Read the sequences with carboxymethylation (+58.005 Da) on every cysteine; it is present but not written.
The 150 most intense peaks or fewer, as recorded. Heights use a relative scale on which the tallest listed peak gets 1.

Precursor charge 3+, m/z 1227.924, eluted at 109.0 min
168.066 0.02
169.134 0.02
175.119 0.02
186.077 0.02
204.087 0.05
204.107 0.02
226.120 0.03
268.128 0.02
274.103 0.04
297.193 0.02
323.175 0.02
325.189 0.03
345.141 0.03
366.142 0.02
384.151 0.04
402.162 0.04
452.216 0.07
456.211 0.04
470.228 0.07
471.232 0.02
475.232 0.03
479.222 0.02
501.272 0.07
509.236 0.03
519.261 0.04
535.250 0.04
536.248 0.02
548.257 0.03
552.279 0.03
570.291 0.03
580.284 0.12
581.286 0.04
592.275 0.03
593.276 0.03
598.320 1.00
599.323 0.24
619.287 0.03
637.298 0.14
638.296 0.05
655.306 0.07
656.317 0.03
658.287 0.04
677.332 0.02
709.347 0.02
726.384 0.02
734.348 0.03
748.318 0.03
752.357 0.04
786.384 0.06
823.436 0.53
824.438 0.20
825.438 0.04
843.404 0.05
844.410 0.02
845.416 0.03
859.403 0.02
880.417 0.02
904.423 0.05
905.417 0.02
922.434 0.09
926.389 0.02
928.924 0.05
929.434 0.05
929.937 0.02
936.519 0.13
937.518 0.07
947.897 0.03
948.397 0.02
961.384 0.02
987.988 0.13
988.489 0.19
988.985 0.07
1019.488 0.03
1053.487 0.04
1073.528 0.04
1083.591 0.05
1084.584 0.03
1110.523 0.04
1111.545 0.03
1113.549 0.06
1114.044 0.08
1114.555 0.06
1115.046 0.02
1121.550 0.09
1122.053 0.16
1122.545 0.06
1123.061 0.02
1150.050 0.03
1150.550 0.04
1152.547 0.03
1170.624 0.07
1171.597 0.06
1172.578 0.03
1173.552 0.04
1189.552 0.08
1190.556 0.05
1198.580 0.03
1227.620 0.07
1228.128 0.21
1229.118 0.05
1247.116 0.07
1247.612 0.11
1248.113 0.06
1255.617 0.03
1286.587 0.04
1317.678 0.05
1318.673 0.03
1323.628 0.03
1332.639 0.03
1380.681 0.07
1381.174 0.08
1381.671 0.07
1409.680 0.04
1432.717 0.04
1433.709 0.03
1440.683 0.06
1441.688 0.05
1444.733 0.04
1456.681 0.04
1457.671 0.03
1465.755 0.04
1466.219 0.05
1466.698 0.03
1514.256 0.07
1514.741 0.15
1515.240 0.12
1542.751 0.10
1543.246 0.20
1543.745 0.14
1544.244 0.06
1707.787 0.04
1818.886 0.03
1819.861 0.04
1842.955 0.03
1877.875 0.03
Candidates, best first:
  TGDAGPVGPP[+15.9949]GPP[+15.9949]GPPGPP[+15.9949]GPPSGGFDFSFLPQPPQEK | about even
  TGDAGPVGPP[+15.9949]GPP[+15.9949]GPP[+15.9949]GPPGPPSGGFDFSFLPQPPQEK | less likely
Observed mass: 3680.750 Da
Annotation (best match): 226.120 [internal-PQ], 268.128 [internal-GPP[+15.9949]], 274.103 [b3], 323.175 [internal-PQP], 325.189 [internal-AGPV], 345.141 [b4], 384.151 [b5-H2O], 402.162 [b5], 452.216 [internal-PPQE], 501.272 [y4], 509.236 [internal-P[+15.9949]GPPSG], 519.261 [internal-PP[+15.9949]GPPG], 535.250 [internal-PP[+15.9949]GPP[+15.9949]G], 580.284 [b7-H2O], 581.286 [b7-H2O 13C], 598.320 [y5], 599.323 [y5 13C], 637.298 [b8-H2O], 638.296 [b8-H2O 13C], 655.306 [b8], 677.332 [internal-PQPPQE], 709.347 [y6-NH3], 726.384 [y6], 734.348 [b9-H2O], 752.357 [b9], 823.436 [y7], 824.438 [y7 13C], 825.438 [y7 13C2], 904.423 [b11-H2O], 922.434 [b11], 936.519 [y8], 937.518 [y8 13C], 987.988 [y18^2+], 988.489 [y18^2+ 13C], 988.985 [y18^2+ 13C2], 1019.488 [b12], 1083.591 [y9], 1121.550 [y21^2+], 1122.053 [y21^2+ 13C], 1122.545 [y21^2+ 13C2], 1150.050 [y22^2+], 1150.550 [y22^2+ 13C], 1170.624 [y10], 1189.552 [b14], 1190.556 [b14 13C], 1198.580 [y23^2+], 1247.116 [y24^2+], 1247.612 [y24^2+ 13C], 1248.113 [y24^2+ 13C2], 1286.587 [b15], 1317.678 [y11], 1318.673 [y11 13C], 1323.628 [y26-NH3^2+], 1380.681 [y27^2+], 1381.174 [y27^2+ 13C], 1381.671 [y27^2+ 13C2], 1432.717 [y12], 1433.709 [y12 13C], 1440.683 [b17], 1441.688 [b17 13C], 1456.681 [y29-H2O^2+], 1514.256 [y30^2+], 1542.751 [y31^2+], 1543.246 [y31^2+ 13C], 1543.745 [y31^2+ 13C2], 1544.244 [y31^2+ 13C3], 1707.787 [b20]

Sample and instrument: The sample was sourced from Sus scrofa. The sample was digested using trypsin. Instrument of acquisition: Orbitrap Fusion.